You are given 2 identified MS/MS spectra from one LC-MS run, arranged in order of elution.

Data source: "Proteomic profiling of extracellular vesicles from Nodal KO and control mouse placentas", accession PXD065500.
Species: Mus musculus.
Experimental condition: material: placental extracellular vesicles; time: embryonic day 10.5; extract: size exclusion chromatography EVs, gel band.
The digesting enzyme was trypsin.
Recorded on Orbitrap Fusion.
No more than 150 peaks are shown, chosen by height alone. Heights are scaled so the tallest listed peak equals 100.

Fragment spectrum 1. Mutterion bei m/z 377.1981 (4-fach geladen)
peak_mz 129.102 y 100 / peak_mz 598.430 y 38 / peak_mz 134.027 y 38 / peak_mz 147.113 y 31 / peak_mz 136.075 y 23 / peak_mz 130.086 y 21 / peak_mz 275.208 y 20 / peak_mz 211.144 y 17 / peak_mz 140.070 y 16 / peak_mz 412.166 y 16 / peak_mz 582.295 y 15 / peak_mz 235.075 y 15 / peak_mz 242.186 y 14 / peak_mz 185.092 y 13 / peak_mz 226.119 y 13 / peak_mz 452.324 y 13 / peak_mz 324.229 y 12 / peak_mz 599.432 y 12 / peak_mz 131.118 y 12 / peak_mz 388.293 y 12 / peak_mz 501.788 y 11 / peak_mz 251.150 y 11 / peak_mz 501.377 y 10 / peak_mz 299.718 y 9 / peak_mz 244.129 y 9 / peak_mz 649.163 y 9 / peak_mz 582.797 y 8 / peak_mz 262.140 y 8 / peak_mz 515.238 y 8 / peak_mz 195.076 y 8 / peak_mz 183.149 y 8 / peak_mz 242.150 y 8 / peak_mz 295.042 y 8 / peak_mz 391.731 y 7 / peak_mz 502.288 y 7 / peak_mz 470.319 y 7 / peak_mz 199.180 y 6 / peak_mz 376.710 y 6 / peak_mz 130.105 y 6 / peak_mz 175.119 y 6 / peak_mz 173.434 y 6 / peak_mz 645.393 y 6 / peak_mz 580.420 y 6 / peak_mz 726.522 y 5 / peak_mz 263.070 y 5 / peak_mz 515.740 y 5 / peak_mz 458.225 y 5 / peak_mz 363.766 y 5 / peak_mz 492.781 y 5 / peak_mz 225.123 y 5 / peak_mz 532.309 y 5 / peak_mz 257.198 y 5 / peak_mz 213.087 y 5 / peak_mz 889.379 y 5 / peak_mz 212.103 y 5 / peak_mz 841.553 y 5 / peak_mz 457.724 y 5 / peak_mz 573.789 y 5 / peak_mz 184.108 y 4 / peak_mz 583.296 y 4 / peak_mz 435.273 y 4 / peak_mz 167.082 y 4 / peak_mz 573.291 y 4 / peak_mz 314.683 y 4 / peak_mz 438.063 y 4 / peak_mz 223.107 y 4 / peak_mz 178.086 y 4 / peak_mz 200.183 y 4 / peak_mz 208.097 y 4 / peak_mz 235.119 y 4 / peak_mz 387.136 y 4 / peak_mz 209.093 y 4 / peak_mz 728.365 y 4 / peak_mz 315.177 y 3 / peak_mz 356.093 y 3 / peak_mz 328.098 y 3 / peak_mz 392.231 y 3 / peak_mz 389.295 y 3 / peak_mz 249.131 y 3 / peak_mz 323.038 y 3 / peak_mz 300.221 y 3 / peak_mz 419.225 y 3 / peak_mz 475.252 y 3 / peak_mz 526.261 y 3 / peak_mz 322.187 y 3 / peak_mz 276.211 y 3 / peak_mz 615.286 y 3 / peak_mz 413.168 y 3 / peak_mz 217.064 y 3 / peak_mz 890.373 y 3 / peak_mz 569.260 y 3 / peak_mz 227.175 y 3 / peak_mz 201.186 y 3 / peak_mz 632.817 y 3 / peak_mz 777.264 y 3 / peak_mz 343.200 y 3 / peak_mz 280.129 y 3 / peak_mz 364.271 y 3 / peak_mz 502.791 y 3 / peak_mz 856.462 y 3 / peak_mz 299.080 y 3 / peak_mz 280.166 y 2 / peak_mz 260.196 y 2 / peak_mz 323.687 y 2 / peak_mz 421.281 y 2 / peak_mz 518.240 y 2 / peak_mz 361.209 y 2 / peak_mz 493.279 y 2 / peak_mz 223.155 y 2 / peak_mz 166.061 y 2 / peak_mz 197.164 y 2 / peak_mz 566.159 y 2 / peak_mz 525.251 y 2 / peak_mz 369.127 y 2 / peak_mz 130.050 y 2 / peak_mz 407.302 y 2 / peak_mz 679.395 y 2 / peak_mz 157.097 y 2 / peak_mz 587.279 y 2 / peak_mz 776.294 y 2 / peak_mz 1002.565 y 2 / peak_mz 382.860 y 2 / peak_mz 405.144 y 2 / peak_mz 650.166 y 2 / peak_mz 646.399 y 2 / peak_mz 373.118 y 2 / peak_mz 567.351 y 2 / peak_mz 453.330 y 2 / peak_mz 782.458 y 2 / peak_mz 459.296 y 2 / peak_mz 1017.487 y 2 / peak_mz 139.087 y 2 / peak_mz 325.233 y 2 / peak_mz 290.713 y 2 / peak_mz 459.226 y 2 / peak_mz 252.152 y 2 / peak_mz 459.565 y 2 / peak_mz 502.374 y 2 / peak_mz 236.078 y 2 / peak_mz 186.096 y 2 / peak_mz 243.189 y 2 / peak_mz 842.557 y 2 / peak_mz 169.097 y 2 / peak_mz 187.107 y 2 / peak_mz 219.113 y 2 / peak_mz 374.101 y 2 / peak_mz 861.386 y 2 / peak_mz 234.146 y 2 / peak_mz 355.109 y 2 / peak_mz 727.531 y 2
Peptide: LQTC[+58.0055]C[+58.0055]DKPLLKK
Confidence: highly likely, 90%
Other candidates: nothing close
Annotated peaks:
- 147.113: y1
- 275.208: y2
- 388.293: y3
- 501.377: y4
- 598.430: y5
- 299.718: y5^2
- 726.522: y6
- 363.766: y6^2
- 841.553: y7
- 421.281: y7^2
- 1002.565: y8
- 501.788: y8^2
- 582.295: y9^2
- 632.817: y10^2
- 242.150: b2
- 343.200: b3
- 129.102: y1-H2O
- 130.086: y1-NH3
- 257.198: y2-H2O
- 492.781: y8-H2O^2
- 573.291: y9-H2O^2
- 225.123: b2-NH3
- 324.229: internal PLL
- 405.144: internal C[+58.0055]DK
- 438.063: internal C[+58.0055]C[+58.0055]D
- 452.324: internal KPLL
- 566.159: internal C[+58.0055]C[+58.0055]DK
- 130.105: y1-H2O isotope
- 276.211: y2 isotope
- 300.221: y5^2 isotope
- 325.233: internal PLL isotope
- 364.271: y6^2 isotope
- 389.295: y3 isotope
- 453.330: internal KPLL isotope
- 493.279: y8-H2O^2 isotope
- 502.288: y8^2 isotope
- 502.374: y4 isotope
- 502.791: y8^2 2nd isotope
- 573.789: y9-H2O^2 isotope
- 582.797: y9^2 isotope
- 583.296: y9^2 2nd isotope
- 599.432: y5 isotope
- 727.531: y6 isotope
- 842.557: y7 isotope

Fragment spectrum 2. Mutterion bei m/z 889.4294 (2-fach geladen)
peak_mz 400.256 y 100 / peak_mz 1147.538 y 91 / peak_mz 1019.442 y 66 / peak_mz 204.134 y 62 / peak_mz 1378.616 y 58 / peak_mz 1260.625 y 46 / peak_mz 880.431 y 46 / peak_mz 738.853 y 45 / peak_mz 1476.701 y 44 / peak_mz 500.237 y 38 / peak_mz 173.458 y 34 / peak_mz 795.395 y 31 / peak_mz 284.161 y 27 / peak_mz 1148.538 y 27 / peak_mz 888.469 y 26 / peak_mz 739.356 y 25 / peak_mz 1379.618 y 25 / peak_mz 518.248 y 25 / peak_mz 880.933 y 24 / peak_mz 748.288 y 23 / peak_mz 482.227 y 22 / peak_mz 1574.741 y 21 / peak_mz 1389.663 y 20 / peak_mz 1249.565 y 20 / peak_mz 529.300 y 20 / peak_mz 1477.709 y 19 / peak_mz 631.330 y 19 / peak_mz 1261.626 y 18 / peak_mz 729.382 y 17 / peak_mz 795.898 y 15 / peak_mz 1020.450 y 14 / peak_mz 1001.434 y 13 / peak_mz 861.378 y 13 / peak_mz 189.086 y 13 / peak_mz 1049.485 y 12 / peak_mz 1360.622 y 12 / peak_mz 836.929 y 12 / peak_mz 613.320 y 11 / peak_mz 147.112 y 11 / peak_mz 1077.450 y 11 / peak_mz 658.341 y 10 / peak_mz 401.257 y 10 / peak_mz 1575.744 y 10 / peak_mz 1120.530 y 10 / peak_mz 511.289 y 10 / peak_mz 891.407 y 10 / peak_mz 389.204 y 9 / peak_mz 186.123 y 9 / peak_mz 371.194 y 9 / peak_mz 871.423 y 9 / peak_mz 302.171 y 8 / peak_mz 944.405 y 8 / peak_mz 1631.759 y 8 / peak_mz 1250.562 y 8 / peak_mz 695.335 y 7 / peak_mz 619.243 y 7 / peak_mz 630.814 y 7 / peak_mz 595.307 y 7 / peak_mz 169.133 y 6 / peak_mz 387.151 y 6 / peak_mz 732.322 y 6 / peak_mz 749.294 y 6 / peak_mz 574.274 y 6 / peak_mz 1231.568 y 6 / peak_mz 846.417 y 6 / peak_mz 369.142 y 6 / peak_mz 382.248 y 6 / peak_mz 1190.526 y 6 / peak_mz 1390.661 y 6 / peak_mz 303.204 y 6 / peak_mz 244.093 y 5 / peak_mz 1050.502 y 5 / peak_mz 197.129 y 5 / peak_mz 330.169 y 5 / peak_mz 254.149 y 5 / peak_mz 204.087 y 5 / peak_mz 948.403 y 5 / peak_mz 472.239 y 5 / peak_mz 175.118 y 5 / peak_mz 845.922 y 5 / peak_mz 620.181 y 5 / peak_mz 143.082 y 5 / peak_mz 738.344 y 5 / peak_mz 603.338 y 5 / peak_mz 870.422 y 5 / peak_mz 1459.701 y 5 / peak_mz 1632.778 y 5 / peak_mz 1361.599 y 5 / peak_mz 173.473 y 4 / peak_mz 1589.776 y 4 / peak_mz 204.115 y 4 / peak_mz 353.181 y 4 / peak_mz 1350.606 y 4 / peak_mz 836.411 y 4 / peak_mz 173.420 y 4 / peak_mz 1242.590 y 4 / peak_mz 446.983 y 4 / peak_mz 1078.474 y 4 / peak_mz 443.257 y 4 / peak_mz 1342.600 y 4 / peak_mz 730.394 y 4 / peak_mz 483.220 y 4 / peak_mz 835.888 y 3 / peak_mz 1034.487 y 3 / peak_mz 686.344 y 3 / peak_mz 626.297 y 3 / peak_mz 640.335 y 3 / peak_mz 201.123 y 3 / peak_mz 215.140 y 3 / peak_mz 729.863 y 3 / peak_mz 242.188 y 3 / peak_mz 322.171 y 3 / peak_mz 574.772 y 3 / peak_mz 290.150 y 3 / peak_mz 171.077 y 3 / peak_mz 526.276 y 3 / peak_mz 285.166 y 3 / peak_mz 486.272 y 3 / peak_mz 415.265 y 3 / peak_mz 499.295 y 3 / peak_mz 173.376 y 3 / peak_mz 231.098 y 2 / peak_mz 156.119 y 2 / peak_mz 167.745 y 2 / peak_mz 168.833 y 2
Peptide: STISEIKEC[+58.0055]AEEPVGK
Confidence: highly likely, 90%
Other candidates: nothing close
Annotated peaks:
- 147.112: y1
- 204.134: y2
- 303.204: y3
- 400.256: y4
- 529.300: y5
- 658.341: y6
- 729.382: y7
- 1019.442: y9
- 1147.538: y10
- 574.274: y10^2
- 1260.625: y11
- 630.814: y11^2
- 1389.663: y12
- 695.335: y12^2
- 1476.701: y13
- 738.853: y13^2
- 1589.776: y14
- 795.395: y14^2
- 845.922: y15^2
- 189.086: b2
- 302.171: b3
- 389.204: b4
- 518.248: b5
- 631.330: b6
- 1049.485: b9
- 1120.530: b10
- 1249.565: b11
- 1378.616: b12
- 738.344: b13^2
- 1574.741: b14
- 1631.759: b15
- 186.123: y2-H2O
- 382.248: y4-H2O
- 511.289: y5-H2O
- 640.335: y6-H2O
- 1001.434: y9-H2O
- 1242.590: y11-H2O
- 171.077: b2-H2O
- 284.161: b3-H2O
- 371.194: b4-H2O
- 500.237: b5-H2O
- 613.320: b6-H2O
- 1231.568: b11-H2O
- 1360.622: b12-H2O
- 1361.599: b12-NH3
- 603.338: a6
- 1350.606: a12
- 880.431: prec-H2O^2
- 169.133: internal PV-CO
- 197.129: internal PV
- 201.123: internal IS
- 215.140: internal TI
- 242.188: internal IK
- 254.149: internal PVG
- 330.169: internal ISE
- 443.257: internal ISEI
- 285.166: b3-H2O isotope
- 401.257: y4 isotope
- 574.772: y10^2 isotope
- 730.394: y7 isotope
- 739.356: y13^2 isotope
- 795.898: y14^2 isotope
- 846.417: y15^2 isotope
- 880.933: prec-H2O^2 isotope
- 1020.450: y9 isotope
- 1050.502: b9 isotope
- 1148.538: y10 isotope
- 1250.562: b11 isotope
- 1261.626: y11 isotope
- 1379.618: b12 isotope
- 1390.661: y12 isotope
- 1477.709: y13 isotope
- 1575.744: b14 isotope
- 1632.778: b15 isotope